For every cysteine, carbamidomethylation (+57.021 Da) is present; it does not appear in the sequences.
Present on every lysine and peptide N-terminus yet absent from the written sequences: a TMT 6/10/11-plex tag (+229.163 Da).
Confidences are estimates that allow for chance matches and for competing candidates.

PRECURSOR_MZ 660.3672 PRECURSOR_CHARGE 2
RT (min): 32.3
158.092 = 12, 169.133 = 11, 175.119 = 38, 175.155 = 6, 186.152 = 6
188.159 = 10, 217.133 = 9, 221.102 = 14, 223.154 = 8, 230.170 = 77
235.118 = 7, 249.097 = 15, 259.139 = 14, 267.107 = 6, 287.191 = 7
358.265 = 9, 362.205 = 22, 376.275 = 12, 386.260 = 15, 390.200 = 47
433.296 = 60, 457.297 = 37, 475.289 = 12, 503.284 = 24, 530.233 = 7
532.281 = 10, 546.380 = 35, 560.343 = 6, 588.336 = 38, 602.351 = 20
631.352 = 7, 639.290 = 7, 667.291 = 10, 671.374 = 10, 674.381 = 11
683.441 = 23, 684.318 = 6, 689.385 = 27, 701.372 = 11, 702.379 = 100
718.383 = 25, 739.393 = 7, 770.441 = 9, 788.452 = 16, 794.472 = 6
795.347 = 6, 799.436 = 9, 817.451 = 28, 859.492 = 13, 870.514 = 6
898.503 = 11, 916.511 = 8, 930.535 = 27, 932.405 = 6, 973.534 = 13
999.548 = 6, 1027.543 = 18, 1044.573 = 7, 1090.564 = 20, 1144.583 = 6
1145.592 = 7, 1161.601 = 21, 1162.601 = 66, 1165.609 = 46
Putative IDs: {"CIVSVAGGATR": 0.99}
Formula: C52[13C]4H99N16[15N]O17S
Precursor error: -2.4 ppm
Intensity explained: 41%
Backbone bonds with an ion: 10 of 10
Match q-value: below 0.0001
Taxon: Homo sapiens
Peak identities:
158.092 = 12 y1-17, 169.133 = 11 ?, 175.119 = 38 y1, 175.155 = 6 ?, 186.152 = 6 ?
188.159 = 10 ?, 217.133 = 9 ?, 221.102 = 14 ?, 223.154 = 8 ?, 230.170 = 77 whole tag
235.118 = 7 ?, 249.097 = 15 ?, 259.139 = 14 y2-17, 267.107 = 6 ?, 287.191 = 7 ?
358.265 = 9 ?, 362.205 = 22 a1, 376.275 = 12 ?, 386.260 = 15 ?, 390.200 = 47 b1
433.296 = 60 ?, 457.297 = 37 ?, 475.289 = 12 a2, 503.284 = 24 b2, 530.233 = 7 ?
532.281 = 10 y6, 546.380 = 35 ?, 560.343 = 6 ?, 588.336 = 38 ?, 602.351 = 20 b3
631.352 = 7 y7, 639.290 = 7 ?, 667.291 = 10 ?, 671.374 = 10 b4-18, 674.381 = 11 ?
683.441 = 23 ?, 684.318 = 6 ?, 689.385 = 27 b4, 701.372 = 11 ?, 702.379 = 100 ?
718.383 = 25 y8, 739.393 = 7 ?, 770.441 = 9 b5-18, 788.452 = 16 b5, 794.472 = 6 ?
795.347 = 6 ?, 799.436 = 9 y9-18, 817.451 = 28 y9, 859.492 = 13 b6, 870.514 = 6 ?
898.503 = 11 b7-18, 916.511 = 8 b7, 930.535 = 27 y10, 932.405 = 6 ?, 973.534 = 13 b8
999.548 = 6 ?, 1027.543 = 18 ?, 1044.573 = 7 b9, 1090.564 = 20 ?, 1144.583 = 6 ?
1145.592 = 7 ?, 1161.601 = 21 ?, 1162.601 = 66 ?, 1165.609 = 46 ?

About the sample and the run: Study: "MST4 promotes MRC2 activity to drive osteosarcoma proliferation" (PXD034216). The sample comes from Homo sapiens. The sample: strain: SaOS-2; material: osteosarcoma cells; tmt mix: MST4 overexpression and empty vector control, three replicates each. The digesting enzyme was trypsin. Instrument: Orbitrap Fusion, HCD.